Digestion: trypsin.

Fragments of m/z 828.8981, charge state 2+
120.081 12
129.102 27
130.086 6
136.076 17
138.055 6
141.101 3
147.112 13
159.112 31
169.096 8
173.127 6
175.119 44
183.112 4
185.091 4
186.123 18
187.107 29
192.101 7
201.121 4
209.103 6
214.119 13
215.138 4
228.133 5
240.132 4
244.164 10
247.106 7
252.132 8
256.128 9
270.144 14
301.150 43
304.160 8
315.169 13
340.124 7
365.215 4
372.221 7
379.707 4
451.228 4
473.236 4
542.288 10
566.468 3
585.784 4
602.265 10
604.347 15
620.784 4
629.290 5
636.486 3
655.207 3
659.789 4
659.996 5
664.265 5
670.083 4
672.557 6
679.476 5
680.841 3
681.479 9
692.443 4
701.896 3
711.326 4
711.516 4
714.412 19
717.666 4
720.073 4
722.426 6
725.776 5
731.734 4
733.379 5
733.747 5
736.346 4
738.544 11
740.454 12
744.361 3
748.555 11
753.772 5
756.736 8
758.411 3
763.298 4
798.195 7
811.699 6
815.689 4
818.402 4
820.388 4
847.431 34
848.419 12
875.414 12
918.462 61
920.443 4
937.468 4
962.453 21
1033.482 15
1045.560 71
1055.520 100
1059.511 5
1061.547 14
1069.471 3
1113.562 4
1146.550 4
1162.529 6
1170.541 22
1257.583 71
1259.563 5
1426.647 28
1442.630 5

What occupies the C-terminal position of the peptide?
The residue is arginine (R).

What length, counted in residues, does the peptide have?
Peptide length = 15 residues.

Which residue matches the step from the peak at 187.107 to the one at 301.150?
Peak-to-peak difference 114.043; matches asparagine (N), residue mass 114.043.

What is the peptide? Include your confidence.
#1 SVNVSDHANESTQLR, 99%

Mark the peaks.
175.119 -> y1, 604.347 -> y5, 733.379 -> y6, 847.431 -> y7, 918.462 -> y8, 1055.520 -> y9, 1170.541 -> y10, 585.784 -> y10(2+), 1257.583 -> y11, 629.290 -> y11(2+), 187.107 -> b2, 301.150 -> b3, 451.228 -> y8-NH3(2+), 620.784 -> y11-NH3(2+), 169.096 -> b2-H2O, 159.112 -> a2, 820.388 -> prec-NH3(2+), 186.123 -> internal VN-CO, 209.103 -> internal HA, 214.119 -> internal VN, 340.124 -> internal SDH

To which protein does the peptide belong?
Putative spfh domain / Band 7 family protein (G4V8L7), residues 40 to 54.